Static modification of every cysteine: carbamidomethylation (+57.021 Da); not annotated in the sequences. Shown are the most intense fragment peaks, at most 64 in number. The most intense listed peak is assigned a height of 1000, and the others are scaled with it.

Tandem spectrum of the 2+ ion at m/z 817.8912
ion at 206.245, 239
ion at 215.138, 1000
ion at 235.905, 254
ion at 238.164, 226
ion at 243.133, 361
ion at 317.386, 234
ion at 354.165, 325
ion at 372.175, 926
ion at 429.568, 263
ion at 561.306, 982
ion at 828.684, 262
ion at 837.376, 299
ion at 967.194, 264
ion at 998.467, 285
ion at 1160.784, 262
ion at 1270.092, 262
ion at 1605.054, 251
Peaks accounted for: 561.31 -> y5 | 837.38 -> y7 +EM(ox) | 243.13 -> b2 +EI | 372.18 -> b3 +E | 354.17 -> b3-H2O | 215.14 -> a2
Potential peptides:
1. EIEIAQNEM(ox)PGLM(ox)K: probable, 90%
PTMs: oxidation on M9 and oxidation on M13 | Formula: C68H115N17O25S2 | Intensity explained: 58% | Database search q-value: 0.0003 | Neutral mass: 1633.768 Da

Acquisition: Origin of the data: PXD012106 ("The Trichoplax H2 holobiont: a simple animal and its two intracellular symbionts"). The sample analysed here came from Trichoplax sp. H2. The sample: material: whole animals. Enzymatic digestion was performed using trypsin. Instrument: Q Exactive, HCD.